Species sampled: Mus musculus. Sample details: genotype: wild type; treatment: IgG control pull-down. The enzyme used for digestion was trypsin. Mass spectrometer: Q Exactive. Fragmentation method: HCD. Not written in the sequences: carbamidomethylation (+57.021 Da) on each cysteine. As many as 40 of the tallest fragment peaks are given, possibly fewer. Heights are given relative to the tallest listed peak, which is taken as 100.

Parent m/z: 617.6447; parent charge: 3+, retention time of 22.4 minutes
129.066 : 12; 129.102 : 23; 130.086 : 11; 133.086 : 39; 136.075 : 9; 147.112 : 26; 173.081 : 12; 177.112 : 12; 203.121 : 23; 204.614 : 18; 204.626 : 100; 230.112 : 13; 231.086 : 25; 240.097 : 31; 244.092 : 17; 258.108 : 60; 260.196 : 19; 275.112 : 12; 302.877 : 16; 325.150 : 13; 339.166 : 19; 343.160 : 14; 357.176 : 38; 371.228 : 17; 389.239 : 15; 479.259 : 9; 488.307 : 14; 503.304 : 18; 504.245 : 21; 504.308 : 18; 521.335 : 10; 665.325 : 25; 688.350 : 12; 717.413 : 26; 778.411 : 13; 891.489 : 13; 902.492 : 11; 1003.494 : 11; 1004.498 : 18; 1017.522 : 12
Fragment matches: 147.112 = y1 +K, 260.196 = y2 +I, 389.239 = y3 +E, 488.307 = y4 +V, 717.413 = y6 +TQ, 902.492 = y8 +GQ, 1017.522 = y9 +D, 258.108 = b2 +[+42.0106]-SQ, 357.176 = b3 +V, 504.245 = b4 +F, 129.102 = y1-H2O, 130.086 = y1-NH3, 371.228 = y3-H2O, 240.097 = b2-H2O, 339.166 = b3-H2O, 230.112 = a2, 244.092 = internal ADG
Sequence: [+42.0106]-SQVFSTAADGQTQVEIK (probable)
Elemental formula: C79H127N21O30
Calculated monoisotopic mass: 1849.9058 Da
Mass error: +3.5 ppm
Explained intensity: 45%
Protein match: Stress-70 protein, mitochondrial (Hspa9, P38647)
Protein positions: 469-485
Observed mass: 1849.912 Da